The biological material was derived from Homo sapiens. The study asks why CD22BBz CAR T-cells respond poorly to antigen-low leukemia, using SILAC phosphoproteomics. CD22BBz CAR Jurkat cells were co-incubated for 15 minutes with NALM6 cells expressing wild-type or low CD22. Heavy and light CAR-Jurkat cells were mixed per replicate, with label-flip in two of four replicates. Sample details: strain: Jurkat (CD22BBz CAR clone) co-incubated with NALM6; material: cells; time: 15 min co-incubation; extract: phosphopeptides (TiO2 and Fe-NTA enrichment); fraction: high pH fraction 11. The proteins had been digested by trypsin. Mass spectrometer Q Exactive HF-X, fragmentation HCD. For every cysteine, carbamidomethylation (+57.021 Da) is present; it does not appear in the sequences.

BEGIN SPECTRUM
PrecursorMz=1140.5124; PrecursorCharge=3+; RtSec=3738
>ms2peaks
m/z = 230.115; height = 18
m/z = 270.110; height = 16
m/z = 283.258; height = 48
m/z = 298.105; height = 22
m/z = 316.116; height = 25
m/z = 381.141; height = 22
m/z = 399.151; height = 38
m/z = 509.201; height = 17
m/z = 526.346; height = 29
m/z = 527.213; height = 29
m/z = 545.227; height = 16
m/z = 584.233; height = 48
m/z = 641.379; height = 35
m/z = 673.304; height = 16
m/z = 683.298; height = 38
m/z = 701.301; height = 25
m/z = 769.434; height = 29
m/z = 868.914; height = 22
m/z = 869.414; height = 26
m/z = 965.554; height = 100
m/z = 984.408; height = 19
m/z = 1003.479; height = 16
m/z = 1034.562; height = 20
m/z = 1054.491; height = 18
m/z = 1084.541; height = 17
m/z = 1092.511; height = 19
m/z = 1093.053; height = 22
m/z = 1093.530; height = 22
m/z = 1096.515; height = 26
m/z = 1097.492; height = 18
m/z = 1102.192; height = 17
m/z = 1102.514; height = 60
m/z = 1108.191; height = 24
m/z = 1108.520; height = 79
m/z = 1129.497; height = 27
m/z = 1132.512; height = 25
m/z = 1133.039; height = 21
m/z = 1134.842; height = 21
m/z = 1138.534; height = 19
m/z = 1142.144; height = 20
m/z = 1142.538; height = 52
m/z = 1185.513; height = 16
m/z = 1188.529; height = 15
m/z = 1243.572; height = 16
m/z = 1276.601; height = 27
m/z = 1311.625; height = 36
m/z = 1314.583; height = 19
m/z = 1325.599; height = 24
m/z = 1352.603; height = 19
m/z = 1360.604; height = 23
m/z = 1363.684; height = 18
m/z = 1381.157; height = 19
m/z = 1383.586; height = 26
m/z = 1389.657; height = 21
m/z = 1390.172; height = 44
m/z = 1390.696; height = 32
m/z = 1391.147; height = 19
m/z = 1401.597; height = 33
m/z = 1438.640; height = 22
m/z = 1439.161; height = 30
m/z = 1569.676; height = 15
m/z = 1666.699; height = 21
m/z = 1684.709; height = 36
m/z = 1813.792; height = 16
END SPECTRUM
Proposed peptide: EGETQGVAFEHESPADFQNSQSPVQDQDKSQ
Estimated probability: 90%
PTMs: none; Formula: C142H211N41O58; Precursor mass error: +9.7 ppm; Cleavages seen: 9 of 30; From protein: RNA-binding protein 6 (RBM6, P78332); Location: 341-371; Observed mass: 3418.515 Da; Stretches of unproven order: G2-E3, T4-Q5, G6-V7, A8-H11, P14-A15, F17-Q31
Ions assigned: y4-H2O 2+ 230.115, b3-H2O 298.105, b3 316.116, b4-H2O 399.151, b5-H2O 527.213, b5 545.227, b6-H2O 584.233, b7-H2O 683.298, b7 701.301, y30 3+ 1097.492, prec-NH3 3+ 1134.842, b11 1185.513, b12 1314.583, b13-H2O 1383.586, b13 1401.597, b15 1569.676, b16-H2O 1666.699, b16 1684.709, b17-H2O 1813.792